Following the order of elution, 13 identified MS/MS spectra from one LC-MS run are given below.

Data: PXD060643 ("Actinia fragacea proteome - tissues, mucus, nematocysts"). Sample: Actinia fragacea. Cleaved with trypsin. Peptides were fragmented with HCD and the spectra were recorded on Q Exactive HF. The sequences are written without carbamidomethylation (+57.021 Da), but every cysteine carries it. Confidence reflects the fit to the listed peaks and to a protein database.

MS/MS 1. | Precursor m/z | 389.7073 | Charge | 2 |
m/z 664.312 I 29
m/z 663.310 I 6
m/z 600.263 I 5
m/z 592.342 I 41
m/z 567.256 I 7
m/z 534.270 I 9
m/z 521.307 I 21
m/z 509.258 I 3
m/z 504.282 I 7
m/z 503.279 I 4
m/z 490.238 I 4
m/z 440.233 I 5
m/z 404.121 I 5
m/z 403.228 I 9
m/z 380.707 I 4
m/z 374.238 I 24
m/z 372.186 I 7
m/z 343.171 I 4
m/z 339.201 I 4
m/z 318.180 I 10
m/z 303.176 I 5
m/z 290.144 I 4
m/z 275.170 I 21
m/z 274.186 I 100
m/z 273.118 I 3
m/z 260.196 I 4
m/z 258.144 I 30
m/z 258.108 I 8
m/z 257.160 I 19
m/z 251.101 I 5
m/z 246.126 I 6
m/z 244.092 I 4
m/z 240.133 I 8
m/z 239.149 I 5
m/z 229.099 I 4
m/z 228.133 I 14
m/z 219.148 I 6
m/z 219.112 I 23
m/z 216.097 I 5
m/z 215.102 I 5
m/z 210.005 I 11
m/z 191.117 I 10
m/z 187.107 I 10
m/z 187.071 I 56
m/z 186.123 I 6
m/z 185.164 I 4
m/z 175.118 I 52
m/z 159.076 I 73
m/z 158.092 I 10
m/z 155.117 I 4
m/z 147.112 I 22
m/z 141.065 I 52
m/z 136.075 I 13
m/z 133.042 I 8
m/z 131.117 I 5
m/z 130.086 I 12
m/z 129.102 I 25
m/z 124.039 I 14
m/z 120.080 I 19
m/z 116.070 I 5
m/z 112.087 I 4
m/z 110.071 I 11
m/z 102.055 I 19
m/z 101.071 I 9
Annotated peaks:
* 147.112 = y1
* 275.170 = y2
* 374.238 = y3
* 521.307 = y4
* 592.342 = y5
* 187.071 = b2
* 258.108 = b3
* 129.102 = y1-18
* 130.086 = y1-17
* 257.160 = y2-18
* 258.144 = y2-17
* 504.282 = y4-17
* 159.076 = a2
* 318.180 = internal-AFV
* 101.071 = immonium Q
* 102.055 = immonium E
* 120.080 = immonium F
Match: GEAFVQK, probability 95%
Mass error: -2.6 ppm; Share of listed intensity explained: 44%; Neutral mass: 777.400 Da

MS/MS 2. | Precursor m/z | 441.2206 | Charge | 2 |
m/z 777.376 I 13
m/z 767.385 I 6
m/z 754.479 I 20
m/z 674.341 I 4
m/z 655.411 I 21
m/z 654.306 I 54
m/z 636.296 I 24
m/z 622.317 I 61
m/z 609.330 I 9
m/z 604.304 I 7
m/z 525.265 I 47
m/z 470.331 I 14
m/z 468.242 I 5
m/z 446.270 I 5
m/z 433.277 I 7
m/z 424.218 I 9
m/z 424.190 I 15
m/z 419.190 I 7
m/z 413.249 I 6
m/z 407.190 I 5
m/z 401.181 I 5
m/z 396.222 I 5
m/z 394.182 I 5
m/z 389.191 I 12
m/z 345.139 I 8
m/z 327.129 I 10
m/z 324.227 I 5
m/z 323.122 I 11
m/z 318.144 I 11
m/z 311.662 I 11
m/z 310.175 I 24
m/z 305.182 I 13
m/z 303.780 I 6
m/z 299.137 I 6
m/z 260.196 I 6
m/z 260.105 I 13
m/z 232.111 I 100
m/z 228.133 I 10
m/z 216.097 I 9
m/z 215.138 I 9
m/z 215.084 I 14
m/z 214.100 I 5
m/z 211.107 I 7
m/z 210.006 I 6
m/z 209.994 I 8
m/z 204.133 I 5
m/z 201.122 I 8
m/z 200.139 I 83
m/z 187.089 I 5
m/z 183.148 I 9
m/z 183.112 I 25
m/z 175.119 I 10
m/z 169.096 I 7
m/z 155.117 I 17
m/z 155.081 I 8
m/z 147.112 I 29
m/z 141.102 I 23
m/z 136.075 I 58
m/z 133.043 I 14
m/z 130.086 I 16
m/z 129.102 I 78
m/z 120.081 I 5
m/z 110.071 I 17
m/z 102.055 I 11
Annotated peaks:
* 147.112 = y1
* 310.175 = y2
* 424.218 = y3
* 525.265 = y4
* 654.306 = y5
* 767.385 = y6
* 228.133 = b2
* 129.102 = y1-18
* 130.086 = y1-17
* 407.190 = y3-17
* 636.296 = y5-18
* 211.107 = b2-17
* 200.139 = a2
* 327.129 = internal-ETN-18
* 345.139 = internal-ETN
* 102.055 = immonium E
* 136.075 = immonium Y
Match: NLETNYK, probability 99%
Mass error: -2.7 ppm; Share of listed intensity explained: 44%; Neutral mass: 880.427 Da
Likely also present: KVGQPLLK, charge 2, m/z 441.79; its peaks: y2 260.196, b4 413.249, y4 470.331, y6 655.411, y7 754.479

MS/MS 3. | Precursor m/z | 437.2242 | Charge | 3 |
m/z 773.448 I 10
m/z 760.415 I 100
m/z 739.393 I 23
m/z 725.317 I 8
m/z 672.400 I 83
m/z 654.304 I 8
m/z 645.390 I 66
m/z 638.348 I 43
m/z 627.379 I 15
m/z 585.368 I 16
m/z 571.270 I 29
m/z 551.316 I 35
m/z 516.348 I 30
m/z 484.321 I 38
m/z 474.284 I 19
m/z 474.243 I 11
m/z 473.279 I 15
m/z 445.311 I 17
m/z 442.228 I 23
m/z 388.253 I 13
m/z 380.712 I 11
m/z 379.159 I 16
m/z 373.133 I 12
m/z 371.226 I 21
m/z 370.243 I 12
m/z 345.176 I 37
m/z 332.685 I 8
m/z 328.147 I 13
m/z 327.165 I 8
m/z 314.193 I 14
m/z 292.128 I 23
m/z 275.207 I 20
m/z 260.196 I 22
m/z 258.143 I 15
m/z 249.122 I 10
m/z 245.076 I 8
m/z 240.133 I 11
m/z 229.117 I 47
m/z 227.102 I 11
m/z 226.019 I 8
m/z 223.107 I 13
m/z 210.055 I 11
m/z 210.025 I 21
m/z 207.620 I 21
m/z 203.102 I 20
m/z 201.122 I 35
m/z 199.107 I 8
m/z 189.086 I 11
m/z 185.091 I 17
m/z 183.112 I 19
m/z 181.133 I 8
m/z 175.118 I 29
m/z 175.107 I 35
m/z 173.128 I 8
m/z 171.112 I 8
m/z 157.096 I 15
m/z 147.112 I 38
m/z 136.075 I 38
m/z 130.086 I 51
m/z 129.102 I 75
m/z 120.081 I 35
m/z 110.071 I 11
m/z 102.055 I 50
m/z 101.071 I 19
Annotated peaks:
* 147.112 = y1
* 260.196 = y2
* 388.253 = y3
* 551.316 = y4
* 638.348 = y5
* 739.393 = y6
* 258.143 = b2
* 345.176 = b3
* 442.228 = b4
* 571.270 = b5
* 129.102 = y1-18
* 130.086 = y1-17
* 370.243 = y3-18
* 371.226 = y3-17
* 474.243 = y8-18^2+
* 240.133 = b2-18
* 327.165 = b3-18
* 328.147 = b3-17
* 654.304 = b6-18
* 379.159 = internal-SYQ
* 101.071 = immonium Q
* 102.055 = immonium E
* 136.075 = immonium Y
Match: KESPETSYQIK, probability 99%
Mass error: -4.1 ppm; Share of listed intensity explained: 40%; Neutral mass: 1308.651 Da

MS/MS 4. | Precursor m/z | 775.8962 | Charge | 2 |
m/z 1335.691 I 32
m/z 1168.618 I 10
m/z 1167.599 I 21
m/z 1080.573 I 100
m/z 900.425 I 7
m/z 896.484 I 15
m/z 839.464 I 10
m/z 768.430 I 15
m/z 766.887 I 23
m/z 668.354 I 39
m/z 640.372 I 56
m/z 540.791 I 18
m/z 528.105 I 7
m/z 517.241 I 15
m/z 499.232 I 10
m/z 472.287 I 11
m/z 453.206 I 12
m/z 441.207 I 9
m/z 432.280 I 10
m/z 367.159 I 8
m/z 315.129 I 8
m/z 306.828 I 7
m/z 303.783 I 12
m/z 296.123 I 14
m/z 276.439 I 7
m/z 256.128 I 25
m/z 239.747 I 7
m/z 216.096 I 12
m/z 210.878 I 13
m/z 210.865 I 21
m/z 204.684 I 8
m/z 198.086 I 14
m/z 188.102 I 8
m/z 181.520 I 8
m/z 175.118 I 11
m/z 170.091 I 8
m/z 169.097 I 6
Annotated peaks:
* 175.118 = y1
* 472.287 = y4
* 640.372 = y6
* 768.430 = y7
* 839.464 = y8
* 896.484 = y9
* 1080.573 = y11
* 540.791 = y11^2+
* 1167.599 = y12
* 1335.691 = y14
* 668.354 = y14^2+
* 216.096 = b2
* 198.086 = b2-18
* 296.123 = b3-17
* 367.159 = b4-17
* 453.206 = b5-18
* 188.102 = a2
* 766.887 = precursor-18^2+
* 169.097 = internal-PA
* 256.128 = internal-SPA
* 441.207 = internal-PSGAQ
Match: QSPASPSGAQPAPTVR, probability 99%
Mass error: -4.5 ppm; Share of listed intensity explained: 75%; Neutral mass: 1549.778 Da

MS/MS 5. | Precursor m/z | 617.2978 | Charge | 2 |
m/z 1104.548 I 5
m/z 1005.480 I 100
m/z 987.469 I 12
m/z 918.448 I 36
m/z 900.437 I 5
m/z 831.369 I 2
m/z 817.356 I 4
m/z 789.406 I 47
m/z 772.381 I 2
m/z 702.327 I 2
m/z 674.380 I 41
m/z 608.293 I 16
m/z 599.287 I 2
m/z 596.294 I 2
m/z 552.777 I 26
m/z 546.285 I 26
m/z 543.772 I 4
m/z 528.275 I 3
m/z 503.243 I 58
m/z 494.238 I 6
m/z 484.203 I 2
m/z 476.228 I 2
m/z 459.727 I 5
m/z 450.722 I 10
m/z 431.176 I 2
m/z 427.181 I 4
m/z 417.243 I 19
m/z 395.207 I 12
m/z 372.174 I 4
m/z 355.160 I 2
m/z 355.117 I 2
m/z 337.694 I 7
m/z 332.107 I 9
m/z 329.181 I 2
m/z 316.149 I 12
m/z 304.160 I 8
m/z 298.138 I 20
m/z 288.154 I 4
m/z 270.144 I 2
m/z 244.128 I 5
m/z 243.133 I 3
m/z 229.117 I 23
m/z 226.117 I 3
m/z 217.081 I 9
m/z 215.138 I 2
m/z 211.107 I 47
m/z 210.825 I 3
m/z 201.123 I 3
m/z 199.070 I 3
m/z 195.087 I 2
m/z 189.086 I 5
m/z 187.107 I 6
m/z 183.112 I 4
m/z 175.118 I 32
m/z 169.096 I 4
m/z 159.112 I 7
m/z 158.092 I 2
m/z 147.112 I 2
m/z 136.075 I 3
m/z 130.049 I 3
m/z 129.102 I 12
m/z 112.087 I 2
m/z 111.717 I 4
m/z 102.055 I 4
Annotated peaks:
* 175.118 = y1
* 304.160 = y2
* 417.243 = y3
* 546.285 = y4
* 674.380 = y5
* 337.694 = y5^2+
* 789.406 = y6
* 395.207 = y6^2+
* 918.448 = y7
* 459.727 = y7^2+
* 1005.480 = y8
* 503.243 = y8^2+
* 1104.548 = y9
* 552.777 = y9^2+
* 130.049 = b1
* 229.117 = b2
* 316.149 = b3
* 817.356 = b7
* 158.092 = y1-17
* 528.275 = y4-18
* 329.181 = y5-17^2+
* 772.381 = y6-17
* 900.437 = y7-18
* 450.722 = y7-18^2+
* 987.469 = y8-18
* 494.238 = y8-18^2+
* 543.772 = y9-18^2+
* 211.107 = b2-18
* 298.138 = b3-18
* 427.181 = b4-18
* 102.055 = a1
* 201.123 = a2
* 288.154 = a3
* 608.293 = precursor-18^2+
* 159.112 = internal-VS-28
* 169.096 = internal-VS-18
* 187.107 = internal-VS
* 189.086 = internal-SE-28
* 199.070 = internal-SE-18
* 215.138 = internal-EL-28
* 217.081 = internal-SE
* 243.133 = internal-EL
* 244.128 = internal-DK
* 332.107 = internal-SED
* 372.174 = internal-ELE
* 431.176 = internal-VSED
* 112.087 = immonium R-17
Match: (ac)-SVSEDKELER, probability 99%
Mass error: -6.0 ppm; Share of listed intensity explained: 93%; Neutral mass: 1232.581 Da

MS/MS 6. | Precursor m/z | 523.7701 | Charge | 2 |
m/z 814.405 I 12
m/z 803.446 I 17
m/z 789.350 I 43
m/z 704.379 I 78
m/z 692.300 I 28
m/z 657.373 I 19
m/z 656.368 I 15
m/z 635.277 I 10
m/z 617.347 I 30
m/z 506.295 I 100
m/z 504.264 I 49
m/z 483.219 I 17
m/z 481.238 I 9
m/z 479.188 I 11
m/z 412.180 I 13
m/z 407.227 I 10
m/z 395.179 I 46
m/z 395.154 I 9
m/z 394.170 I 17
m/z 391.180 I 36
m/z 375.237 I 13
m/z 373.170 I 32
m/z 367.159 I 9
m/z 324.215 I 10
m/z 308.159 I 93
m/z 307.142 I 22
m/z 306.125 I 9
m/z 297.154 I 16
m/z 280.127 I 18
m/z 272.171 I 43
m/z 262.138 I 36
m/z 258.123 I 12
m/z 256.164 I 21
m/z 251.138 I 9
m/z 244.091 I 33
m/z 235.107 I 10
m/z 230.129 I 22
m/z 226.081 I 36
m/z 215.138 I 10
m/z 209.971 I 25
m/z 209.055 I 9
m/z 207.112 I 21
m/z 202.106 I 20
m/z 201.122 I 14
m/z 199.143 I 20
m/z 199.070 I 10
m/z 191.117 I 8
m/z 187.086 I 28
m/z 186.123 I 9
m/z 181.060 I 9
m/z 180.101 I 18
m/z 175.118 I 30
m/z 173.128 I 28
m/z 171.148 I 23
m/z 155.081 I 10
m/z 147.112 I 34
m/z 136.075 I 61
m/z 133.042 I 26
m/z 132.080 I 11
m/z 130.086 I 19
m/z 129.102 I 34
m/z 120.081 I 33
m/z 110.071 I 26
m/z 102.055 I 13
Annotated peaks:
* 147.112 = y1
* 262.138 = y2
* 391.180 = y3
* 504.264 = y4
* 617.347 = y5
* 704.379 = y6
* 803.446 = y7
* 244.091 = b2
* 129.102 = y1-18
* 130.086 = y1-17
* 373.170 = y3-18
* 226.081 = b2-18
* 412.180 = b4-18
* 102.055 = a1
Match: ENVSLIEDK, probability 99%
Mass error: -3.3 ppm; Share of listed intensity explained: 29%; Neutral mass: 1045.526 Da

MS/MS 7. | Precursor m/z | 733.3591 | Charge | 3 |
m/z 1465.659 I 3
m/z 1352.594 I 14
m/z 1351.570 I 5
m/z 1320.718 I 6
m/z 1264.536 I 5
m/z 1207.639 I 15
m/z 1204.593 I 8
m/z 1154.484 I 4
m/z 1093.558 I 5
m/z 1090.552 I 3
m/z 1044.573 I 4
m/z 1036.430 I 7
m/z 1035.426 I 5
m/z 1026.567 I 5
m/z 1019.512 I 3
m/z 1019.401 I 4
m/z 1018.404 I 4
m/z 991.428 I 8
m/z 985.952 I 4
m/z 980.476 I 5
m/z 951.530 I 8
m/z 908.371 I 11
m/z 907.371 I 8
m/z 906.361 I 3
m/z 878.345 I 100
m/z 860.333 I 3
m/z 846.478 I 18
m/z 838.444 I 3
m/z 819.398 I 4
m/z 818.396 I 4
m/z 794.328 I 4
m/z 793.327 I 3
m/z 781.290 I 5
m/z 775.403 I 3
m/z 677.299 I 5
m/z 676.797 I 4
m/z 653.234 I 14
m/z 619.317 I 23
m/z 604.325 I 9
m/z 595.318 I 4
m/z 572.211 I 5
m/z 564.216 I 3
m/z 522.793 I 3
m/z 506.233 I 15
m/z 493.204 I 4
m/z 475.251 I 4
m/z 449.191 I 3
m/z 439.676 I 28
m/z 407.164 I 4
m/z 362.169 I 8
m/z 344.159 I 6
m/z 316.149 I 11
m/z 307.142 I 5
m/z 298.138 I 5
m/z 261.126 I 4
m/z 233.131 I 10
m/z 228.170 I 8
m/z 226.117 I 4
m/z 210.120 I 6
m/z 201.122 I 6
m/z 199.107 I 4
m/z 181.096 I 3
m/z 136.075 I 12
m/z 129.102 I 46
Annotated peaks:
* 307.142 = y2
* 493.204 = y4
* 653.234 = y5
* 781.290 = y6
* 878.345 = y7
* 439.676 = y7^2+
* 991.428 = y8
* 1154.484 = y9
* 1352.594 = y11
* 676.797 = y11^2+
* 1465.659 = y12
* 985.952 = y17^2+
* 228.170 = b2
* 846.478 = b8
* 1044.573 = b10
* 522.793 = b10^2+
* 1207.639 = b11
* 604.325 = b11^2+
* 1320.718 = b12
* 129.102 = y1-18
* 860.333 = y7-18
* 1026.567 = b10-18
* 595.318 = b11-18^2+
* 181.096 = internal-PT-18
* 199.107 = internal-PT
* 226.117 = internal-PQ
* 344.159 = internal-PTY-18
* 362.169 = internal-PTY
* 407.164 = internal-PGDH
* 475.251 = internal-IPTY
* 506.233 = internal-PGDHV
* 572.211 = internal-PQCGE
* 619.317 = internal-PGDHVI
* 136.075 = immonium Y
Match: VKPGDHVIPTYIPQCGECK, probability 99%
Mass error: -4.8 ppm; Share of listed intensity explained: 72%; Neutral mass: 2197.055 Da
Likely also present: ISDLQNDLDNCR, charge 2, m/z 731.83; its peaks: b2 201.122, b3 316.149, y3 449.191, y4 564.216, y5 677.299

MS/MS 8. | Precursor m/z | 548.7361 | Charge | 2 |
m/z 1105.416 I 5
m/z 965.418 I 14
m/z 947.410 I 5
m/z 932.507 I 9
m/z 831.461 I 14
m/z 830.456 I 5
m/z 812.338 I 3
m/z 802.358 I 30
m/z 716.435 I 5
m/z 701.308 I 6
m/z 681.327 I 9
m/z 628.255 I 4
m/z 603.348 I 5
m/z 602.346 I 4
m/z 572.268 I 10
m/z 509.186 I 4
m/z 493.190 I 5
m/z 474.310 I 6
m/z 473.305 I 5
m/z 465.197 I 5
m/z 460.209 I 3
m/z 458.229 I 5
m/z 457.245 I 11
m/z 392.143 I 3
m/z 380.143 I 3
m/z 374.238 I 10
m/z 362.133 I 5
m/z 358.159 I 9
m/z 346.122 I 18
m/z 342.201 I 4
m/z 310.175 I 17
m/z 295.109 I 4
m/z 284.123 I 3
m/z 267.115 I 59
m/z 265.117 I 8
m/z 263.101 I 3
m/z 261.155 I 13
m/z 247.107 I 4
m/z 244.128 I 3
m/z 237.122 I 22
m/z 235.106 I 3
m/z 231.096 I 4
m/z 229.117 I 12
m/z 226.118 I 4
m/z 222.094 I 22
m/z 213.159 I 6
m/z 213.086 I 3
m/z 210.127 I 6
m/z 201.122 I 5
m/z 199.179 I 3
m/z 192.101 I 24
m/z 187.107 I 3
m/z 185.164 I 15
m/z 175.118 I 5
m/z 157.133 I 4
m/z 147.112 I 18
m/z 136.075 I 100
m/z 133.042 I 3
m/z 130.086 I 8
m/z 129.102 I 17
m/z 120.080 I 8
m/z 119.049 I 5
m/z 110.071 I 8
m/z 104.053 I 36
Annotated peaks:
* 147.112 = y1
* 310.175 = y2
* 457.245 = y3
* 572.268 = y4
* 701.308 = y5
* 802.358 = y6
* 965.418 = y7
* 295.109 = b2
* 129.102 = y1-18
* 130.086 = y1-17
* 947.410 = y7-18
* 267.115 = a2
* 213.086 = internal-TE-18
* 231.096 = internal-TE
* 235.106 = internal-DF-28
* 237.122 = internal-YT-28
* 247.107 = internal-YT-18
* 263.101 = internal-DF
* 265.117 = internal-YT
* 346.122 = internal-TED
* 392.143 = internal-EDF
* 493.190 = internal-TEDF
* 509.186 = internal-YTED
* 104.053 = immonium M
* 120.080 = immonium F
* 136.075 = immonium Y
Match: MYTEDFYK, probability 99%
Mass error: -0.6 ppm; Share of listed intensity explained: 62%; Neutral mass: 1095.458 Da

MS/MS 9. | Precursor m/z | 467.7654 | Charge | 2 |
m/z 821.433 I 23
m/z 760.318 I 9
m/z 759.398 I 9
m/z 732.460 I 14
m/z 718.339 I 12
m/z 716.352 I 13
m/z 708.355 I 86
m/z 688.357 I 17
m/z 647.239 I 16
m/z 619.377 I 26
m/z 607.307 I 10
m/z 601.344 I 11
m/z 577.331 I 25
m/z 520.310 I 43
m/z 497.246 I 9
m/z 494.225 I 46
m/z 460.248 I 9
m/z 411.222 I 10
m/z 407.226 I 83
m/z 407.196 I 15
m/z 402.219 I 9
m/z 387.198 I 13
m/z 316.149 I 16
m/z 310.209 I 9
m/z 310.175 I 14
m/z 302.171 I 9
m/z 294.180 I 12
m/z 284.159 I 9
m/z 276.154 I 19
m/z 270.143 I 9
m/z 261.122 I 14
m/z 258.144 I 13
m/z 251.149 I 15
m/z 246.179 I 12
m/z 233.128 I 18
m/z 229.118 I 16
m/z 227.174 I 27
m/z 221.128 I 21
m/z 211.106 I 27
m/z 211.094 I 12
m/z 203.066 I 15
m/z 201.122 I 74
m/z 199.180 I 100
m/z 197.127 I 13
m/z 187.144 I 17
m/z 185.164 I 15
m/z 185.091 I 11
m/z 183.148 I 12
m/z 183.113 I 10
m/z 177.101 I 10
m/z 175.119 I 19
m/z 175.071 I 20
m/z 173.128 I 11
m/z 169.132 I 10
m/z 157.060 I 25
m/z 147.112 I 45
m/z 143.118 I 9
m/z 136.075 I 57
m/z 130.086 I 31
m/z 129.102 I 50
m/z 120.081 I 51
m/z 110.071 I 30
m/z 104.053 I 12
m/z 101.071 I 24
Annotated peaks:
* 147.112 = y1
* 276.154 = y2
* 407.196 = y3
* 494.225 = y4
* 607.307 = y5
* 708.355 = y6
* 821.433 = y7
* 411.222 = y7^2+
* 227.174 = b2
* 129.102 = y1-18
* 130.086 = y1-17
* 258.144 = y2-18
* 402.219 = y7-18^2+
* 310.209 = b3-18
* 199.180 = a2
* 284.159 = internal-TIS-18
* 302.171 = internal-TIS
* 104.053 = immonium M
Match: LLTISMEK, probability 99%
Mass error: -4.6 ppm; Share of listed intensity explained: 36%; Neutral mass: 933.516 Da

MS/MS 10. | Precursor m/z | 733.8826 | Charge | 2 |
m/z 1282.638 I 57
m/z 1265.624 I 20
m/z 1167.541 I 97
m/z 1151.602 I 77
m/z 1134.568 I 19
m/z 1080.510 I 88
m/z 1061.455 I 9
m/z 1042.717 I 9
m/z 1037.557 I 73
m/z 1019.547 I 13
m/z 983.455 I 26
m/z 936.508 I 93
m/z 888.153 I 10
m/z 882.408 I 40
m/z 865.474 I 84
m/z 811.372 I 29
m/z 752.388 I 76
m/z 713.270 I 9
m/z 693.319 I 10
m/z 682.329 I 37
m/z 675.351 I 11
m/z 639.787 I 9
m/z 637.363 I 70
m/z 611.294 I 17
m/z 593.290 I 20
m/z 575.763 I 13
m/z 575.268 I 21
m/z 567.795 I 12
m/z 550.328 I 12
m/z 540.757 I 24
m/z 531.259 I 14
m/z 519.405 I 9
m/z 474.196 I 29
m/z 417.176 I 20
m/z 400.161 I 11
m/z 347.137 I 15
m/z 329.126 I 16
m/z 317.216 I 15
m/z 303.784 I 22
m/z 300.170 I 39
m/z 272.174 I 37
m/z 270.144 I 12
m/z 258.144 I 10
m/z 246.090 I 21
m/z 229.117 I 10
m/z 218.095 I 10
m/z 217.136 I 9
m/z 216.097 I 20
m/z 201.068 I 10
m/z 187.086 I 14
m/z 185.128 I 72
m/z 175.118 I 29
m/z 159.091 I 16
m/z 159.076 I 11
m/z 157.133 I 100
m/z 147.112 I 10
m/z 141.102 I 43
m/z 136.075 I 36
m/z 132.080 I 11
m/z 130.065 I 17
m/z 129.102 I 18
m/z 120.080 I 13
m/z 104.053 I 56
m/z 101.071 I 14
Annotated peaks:
* 175.118 = y1
* 550.328 = y4
* 637.363 = y5
* 752.388 = y6
* 865.474 = y7
* 936.508 = y8
* 1037.557 = y9
* 1151.602 = y10
* 1282.638 = y11
* 185.128 = b2
* 531.259 = b5
* 1080.510 = b10
* 1019.547 = y9-18
* 1134.568 = y10-17
* 567.795 = y10-17^2+
* 1265.624 = y11-17
* 157.133 = a2
* 216.097 = internal-NT
* 218.095 = internal-MN-28
* 229.117 = internal-LD
* 246.090 = internal-MN
* 329.126 = internal-MNT-18
* 347.137 = internal-MNT
* 104.053 = immonium M
* 136.075 = immonium Y
Match: AIMNTALDSYVIR, probability 99%
Mass error: -6.3 ppm; Share of listed intensity explained: 58%; Neutral mass: 1465.751 Da

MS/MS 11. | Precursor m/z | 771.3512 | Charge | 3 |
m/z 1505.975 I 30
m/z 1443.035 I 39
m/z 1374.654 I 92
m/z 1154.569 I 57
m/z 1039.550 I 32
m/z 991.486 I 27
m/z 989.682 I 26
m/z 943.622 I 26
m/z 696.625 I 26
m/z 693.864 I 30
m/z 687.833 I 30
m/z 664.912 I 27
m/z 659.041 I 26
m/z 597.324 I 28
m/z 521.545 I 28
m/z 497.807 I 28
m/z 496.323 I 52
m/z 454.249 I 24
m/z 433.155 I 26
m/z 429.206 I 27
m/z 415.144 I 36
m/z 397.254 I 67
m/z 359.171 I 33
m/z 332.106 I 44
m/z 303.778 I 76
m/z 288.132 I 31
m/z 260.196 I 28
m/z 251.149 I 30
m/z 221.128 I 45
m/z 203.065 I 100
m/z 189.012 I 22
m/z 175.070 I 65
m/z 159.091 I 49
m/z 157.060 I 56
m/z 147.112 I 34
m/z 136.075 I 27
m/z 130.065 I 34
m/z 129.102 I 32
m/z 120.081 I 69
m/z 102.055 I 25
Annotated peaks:
* 147.112 = y1
* 260.196 = y2
* 397.254 = y3
* 496.323 = y4
* 1039.550 = y9
* 1154.569 = y10
* 1374.654 = y12
* 687.833 = y12^2+
* 203.065 = b2
* 332.106 = b3
* 433.155 = b4
* 129.102 = y1-18
* 454.249 = y8-17^2+
* 415.144 = b4-18
* 175.070 = a2
* 251.149 = internal-HL
* 288.132 = internal-TW
* 359.171 = internal-TWA
* 429.206 = internal-SNQV
* 102.055 = immonium E
* 120.081 = immonium F
* 136.075 = immonium Y
* 159.091 = immonium W
Match: SDETWATFGYDDSNQVVHLK, probability 99%
Mass error: -3.3 ppm; Share of listed intensity explained: 64%; Neutral mass: 2311.032 Da

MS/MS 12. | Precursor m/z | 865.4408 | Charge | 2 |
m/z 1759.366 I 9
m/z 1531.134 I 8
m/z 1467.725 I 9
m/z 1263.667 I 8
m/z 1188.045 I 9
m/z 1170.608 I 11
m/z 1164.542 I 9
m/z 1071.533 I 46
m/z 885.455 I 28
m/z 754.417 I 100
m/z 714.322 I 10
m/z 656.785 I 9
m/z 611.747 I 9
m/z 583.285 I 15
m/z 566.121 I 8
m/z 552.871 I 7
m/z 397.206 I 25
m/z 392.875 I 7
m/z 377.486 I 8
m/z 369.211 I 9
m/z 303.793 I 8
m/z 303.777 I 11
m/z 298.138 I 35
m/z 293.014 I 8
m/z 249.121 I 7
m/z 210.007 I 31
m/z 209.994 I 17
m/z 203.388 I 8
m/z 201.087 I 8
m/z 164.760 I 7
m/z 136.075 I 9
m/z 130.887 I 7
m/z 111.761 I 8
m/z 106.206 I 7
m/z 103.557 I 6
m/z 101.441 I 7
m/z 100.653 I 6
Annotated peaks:
* 754.417 = y7
* 885.455 = y8
* 1071.533 = y9
* 1170.608 = y10
* 1467.725 = y13
* 298.138 = internal-PEA
* 397.206 = internal-PEAV
* 583.285 = internal-PEAVW
* 714.322 = internal-PEAVWM
* 136.075 = immonium Y
Match: VYPEAVWMPPTGVQR, probability 90%
Mass error: +0.7 ppm; Share of listed intensity explained: 54%; Neutral mass: 1728.867 Da

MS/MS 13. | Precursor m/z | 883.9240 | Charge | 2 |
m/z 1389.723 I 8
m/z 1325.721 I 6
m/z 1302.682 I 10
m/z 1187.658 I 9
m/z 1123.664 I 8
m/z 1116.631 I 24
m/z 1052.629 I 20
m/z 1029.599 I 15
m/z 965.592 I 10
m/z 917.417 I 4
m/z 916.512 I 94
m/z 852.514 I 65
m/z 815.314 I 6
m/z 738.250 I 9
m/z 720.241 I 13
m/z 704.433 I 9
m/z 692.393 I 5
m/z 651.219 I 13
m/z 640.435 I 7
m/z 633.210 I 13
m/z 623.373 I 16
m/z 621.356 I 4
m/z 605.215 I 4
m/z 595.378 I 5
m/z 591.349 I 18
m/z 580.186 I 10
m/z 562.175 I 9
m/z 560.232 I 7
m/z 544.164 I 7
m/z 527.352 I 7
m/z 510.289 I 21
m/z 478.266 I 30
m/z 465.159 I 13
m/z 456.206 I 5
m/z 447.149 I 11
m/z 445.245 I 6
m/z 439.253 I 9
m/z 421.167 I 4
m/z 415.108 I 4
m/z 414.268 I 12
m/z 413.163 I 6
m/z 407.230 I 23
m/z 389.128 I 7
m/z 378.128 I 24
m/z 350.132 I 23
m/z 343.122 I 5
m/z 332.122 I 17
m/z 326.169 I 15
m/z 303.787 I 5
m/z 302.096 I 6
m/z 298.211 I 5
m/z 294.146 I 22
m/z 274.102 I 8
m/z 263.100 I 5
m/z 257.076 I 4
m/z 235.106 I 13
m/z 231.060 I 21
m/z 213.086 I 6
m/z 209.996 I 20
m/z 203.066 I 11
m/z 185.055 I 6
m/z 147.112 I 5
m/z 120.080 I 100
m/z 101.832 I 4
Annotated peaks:
* 147.112 = y1
* 294.146 = y2
* 407.230 = y3
* 478.266 = y4
* 591.349 = y5
* 704.433 = y6
* 916.512 = y8
* 1029.599 = y9
* 1116.631 = y10
* 1187.658 = y11
* 1302.682 = y12
* 1389.723 = y13
* 231.060 = b2
* 378.128 = b3
* 465.159 = b4
* 580.186 = b5
* 651.219 = b6
* 738.250 = b7
* 414.268 = y4-64
* 527.352 = y5-64
* 640.435 = y6-64
* 852.514 = y8-64
* 965.592 = y9-64
* 1052.629 = y10-64
* 1123.664 = y11-64
* 1325.721 = y13-64
* 447.149 = b4-18
* 562.175 = b5-18
* 633.210 = b6-18
* 720.241 = b7-18
* 203.066 = a2
* 350.132 = a3
* 213.086 = internal-PD
* 235.106 = internal-FS
* 263.100 = internal-DF
* 274.102 = internal-SDA
* 298.211 = internal-ILA
* 326.169 = internal-LPD
* 421.167 = internal-FSDA
* 439.253 = internal-LPDI
* 445.245 = internal-LALM(ox)
* 510.289 = internal-PDILA
* 623.373 = internal-PDILAL
* 120.080 = immonium F
Match: DDFSDASLPDILALM(ox)K, probability 99%
Mass error: -6.2 ppm; Share of listed intensity explained: 86%; Neutral mass: 1765.833 Da